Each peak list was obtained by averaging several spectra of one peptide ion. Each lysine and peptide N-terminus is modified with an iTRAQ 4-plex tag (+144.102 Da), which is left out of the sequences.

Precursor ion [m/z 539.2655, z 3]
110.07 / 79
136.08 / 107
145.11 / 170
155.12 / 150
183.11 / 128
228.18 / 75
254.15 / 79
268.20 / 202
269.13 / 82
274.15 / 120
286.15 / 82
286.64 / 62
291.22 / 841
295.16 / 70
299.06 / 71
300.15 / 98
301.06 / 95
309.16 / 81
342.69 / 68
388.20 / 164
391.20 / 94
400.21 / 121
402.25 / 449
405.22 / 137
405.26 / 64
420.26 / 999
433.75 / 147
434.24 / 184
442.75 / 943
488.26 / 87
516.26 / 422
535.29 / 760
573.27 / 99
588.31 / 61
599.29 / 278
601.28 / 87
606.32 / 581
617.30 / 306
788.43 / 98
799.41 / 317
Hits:
#1 ENQTIS(ph)LADEK	98%
Modified residues: phosphorylation on S6; Elemental formula: C59[13C]6H111N16[15N]2O27P; Theoretical neutral mass: 1614.7746 Da; Backbone bonds with an ion: 8 of 10; Residues whose order the peaks leave open: I5-L7
Interpreted peaks:
ion	m/z
y2	420.26
y1	291.22
y3	535.29
y4	606.32
y2-H2O	402.25
b3	516.26
b6-H3PO4	799.41
b4	617.30
b4-H2O	599.29
cleaved tag	145.11
b2	388.20
b1	274.15
y6-H3PO4	788.43
a3	488.26
y4-H2O	588.31

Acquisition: Sample from Plasmodium falciparum. Fragmentation | HCD.